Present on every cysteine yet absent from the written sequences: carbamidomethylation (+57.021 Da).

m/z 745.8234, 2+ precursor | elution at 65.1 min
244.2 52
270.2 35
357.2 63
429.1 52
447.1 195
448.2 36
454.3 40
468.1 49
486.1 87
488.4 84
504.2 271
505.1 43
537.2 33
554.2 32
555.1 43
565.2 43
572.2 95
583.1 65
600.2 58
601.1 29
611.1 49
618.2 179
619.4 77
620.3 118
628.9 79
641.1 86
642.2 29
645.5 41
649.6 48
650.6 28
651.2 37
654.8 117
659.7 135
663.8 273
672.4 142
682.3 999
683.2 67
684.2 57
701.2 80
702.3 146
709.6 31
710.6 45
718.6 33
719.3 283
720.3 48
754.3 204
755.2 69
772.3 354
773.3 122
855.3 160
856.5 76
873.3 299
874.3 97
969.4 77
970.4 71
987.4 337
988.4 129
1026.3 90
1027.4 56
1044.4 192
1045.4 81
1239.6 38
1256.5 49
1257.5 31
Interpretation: TAFDHSITNGPDSE [99%]
Modified residues: none; Elemental formula: C62H91N17O26; Monoisotopic mass: 1489.6321 Da; Precursor mass error: +0.1 ppm; Intensity explained: 61%; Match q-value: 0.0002; Protein's organism: Schizosaccharomyces pombe; Neutral mass: 1489.632 Da; Residues whose order the peaks leave open: T1-A2, F3-H5, S6-I7, P11-D12
Assigned peaks:
447.1	y4
504.2	y5
618.2	y6
719.3	y7
659.7	y12^2
572.2	b5
772.3	b7
873.3	b8
987.4	b9
1044.4	b10
1256.5	b12
672.4	b13^2
429.1	y4-H2O
486.1	y5-H2O
600.2	y6-H2O
701.2	y7-H2O
702.3	y7-NH3
554.2	b5-H2O
641.1	b6-H2O
754.3	b7-H2O
855.3	b8-H2O
969.4	b9-H2O
1026.3	b10-H2O
1239.6	b12-NH3
448.2	y4 13C
505.1	y5 13C
619.4	y6 13C
720.3	y7 13C
755.2	b7-H2O 13C
773.3	b7 13C
874.3	b8 13C
988.4	b9 13C
1045.4	b10 13C
1257.5	b12 13C

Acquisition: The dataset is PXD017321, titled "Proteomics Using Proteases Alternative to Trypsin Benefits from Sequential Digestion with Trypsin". The analysed material came from Schizosaccharomyces pombe OY26. Experimental condition: strain: oy26; material: whole cell lysate; extract: in-gel digest with GluC. Enzyme: Glu-C. Peptides were fragmented with CID and the spectra were recorded on LTQ Orbitrap Elite. MS2 resolution: low (0.5 m/z tolerance).